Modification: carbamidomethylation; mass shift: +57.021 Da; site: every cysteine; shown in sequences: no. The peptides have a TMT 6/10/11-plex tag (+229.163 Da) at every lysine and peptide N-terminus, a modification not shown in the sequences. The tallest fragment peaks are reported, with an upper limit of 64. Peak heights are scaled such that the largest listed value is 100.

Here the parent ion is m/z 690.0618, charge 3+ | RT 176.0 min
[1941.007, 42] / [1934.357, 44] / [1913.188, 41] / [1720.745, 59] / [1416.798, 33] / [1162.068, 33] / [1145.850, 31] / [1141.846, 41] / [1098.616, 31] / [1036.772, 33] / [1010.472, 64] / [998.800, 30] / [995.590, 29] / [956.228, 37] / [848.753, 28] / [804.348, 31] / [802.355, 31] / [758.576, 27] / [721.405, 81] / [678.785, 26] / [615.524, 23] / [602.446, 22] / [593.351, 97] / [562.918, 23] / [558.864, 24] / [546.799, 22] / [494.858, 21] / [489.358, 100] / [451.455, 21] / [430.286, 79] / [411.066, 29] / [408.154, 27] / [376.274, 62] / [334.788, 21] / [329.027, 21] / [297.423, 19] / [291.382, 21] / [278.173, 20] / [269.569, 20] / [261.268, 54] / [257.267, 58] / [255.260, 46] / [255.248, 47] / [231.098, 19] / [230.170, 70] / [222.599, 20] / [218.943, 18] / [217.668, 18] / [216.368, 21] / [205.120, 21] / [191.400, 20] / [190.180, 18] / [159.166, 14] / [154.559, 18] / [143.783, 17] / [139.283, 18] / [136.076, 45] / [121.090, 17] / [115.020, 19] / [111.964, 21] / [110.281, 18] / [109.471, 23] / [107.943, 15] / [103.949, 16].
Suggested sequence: TVYQCEITELLLK
Confidence in the match: 0.99
Modified residues: only the fixed ones
Molecular formula: C88[13C]8H160N18[15N]2O27S
Calculated monoisotopic mass: 2067.1692 Da
Precursor mass error: -2.7 ppm
Matched intensity: 29%
Bonds covered: 7 of 12
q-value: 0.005
Protein's organism: Mytilus galloprovincialis
Residues the ladder does not order: T1-V2, C5-E6, I7-L10
Interpreted peaks: 376.274 y1; 489.358 y2; 602.446 y3; 430.286 b2; 593.351 b3; 721.405 b4; 1010.472 b6; 136.076 imm(Y); 230.170 tag ion

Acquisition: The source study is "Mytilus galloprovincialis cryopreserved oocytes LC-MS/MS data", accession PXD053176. Source organism: Mytilus galloprovincialis. Recorded for this sample: material: oocytes; multiplexed conditions: seawater control, DMSO 1.5 M, ethylene glycol 1.5 M, each cryoprotectant with flash freezing or monitored slow freezing; fraction: 5. Digestion was done with trypsin. Source instrument: LTQ Orbitrap Elite.